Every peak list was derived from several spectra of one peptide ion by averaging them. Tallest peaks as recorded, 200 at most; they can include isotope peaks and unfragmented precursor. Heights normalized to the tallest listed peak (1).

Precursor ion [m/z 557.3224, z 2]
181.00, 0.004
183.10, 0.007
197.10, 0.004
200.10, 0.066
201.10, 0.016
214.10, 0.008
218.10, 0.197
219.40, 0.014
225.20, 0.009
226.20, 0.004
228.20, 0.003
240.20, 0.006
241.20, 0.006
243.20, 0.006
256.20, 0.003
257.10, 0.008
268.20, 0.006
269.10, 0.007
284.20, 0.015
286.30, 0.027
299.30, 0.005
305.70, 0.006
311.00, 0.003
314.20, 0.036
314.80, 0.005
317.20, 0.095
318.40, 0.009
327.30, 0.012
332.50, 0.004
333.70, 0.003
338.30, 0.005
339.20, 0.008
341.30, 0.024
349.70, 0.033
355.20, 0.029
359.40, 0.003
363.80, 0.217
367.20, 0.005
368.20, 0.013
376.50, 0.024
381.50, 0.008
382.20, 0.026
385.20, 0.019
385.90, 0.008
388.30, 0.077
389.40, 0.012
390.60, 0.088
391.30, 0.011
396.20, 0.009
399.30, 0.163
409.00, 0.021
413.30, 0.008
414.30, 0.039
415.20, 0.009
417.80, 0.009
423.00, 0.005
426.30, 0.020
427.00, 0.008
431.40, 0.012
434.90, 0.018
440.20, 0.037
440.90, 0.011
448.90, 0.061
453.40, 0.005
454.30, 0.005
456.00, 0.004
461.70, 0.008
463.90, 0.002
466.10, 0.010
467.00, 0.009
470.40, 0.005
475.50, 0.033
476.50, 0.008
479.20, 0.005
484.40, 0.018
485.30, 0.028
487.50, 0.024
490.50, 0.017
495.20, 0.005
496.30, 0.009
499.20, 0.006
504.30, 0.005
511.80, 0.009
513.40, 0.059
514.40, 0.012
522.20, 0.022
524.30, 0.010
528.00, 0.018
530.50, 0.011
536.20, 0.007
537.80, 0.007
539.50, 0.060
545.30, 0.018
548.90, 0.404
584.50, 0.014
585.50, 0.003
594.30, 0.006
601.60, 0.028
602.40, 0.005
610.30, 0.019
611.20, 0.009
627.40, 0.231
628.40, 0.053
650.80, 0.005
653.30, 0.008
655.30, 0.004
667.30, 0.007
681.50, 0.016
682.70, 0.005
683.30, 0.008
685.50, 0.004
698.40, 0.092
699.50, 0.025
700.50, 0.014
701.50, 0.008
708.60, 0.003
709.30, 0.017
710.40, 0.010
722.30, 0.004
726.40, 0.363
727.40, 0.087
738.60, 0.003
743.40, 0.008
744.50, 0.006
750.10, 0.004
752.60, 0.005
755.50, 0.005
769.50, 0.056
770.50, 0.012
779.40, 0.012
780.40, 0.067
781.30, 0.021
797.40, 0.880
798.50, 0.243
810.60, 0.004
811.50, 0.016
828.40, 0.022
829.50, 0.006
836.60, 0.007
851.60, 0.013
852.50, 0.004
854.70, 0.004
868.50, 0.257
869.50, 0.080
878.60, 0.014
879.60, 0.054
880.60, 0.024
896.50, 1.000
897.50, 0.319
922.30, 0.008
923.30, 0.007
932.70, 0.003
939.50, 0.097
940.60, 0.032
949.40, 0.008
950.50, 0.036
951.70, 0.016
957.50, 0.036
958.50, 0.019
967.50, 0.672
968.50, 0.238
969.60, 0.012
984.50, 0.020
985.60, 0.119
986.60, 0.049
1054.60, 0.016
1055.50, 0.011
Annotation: y2-H2O 200.10 | y2 218.10 | y3 317.20 | b6++ 363.80 | y4 388.30 | y4 isotope 389.40 | b7++ 399.30 | b3 414.30 | b3 isotope 415.20 | a4 485.30 | b4 513.40 | b4 isotope 514.40 | b5 627.40 | b5 isotope 628.40 | a6 698.40 | b6 726.40 | b6 isotope 727.40 | a7 769.50 | b7-NH3 780.40 | b7-NH3 isotope 781.30 | b7 797.40 | b7 isotope 798.50 | y8 828.40 | y8 isotope 829.50 | a8 868.50 | b8-NH3 879.60 | b8-NH3 isotope 880.60 | b8 896.50 | b8 isotope 897.50 | y9-H2O or a9 939.50 | b9-NH3 950.50 | y9 957.50 | y9 isotope 958.50 | b9 967.50 | b9 isotope 968.50
Candidates, best first: {"REQVNVAVAK": "99%"}
Molecular formula: C47H84N16O15 | Calculated monoisotopic mass: 1112.6302 Da | Matched intensity: 72% | Backbone bonds with an ion: 9 of 9 | Protein match: Large ribosomal subunit protein eL14 (rpl14, O94238) | Protein's organism: Schizosaccharomyces pombe | Stretches of unproven order: none

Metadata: This one is from Schizosaccharomyces pombe. MS/MS fragmentation: CID. Fragment tolerance: 0.5 m/z.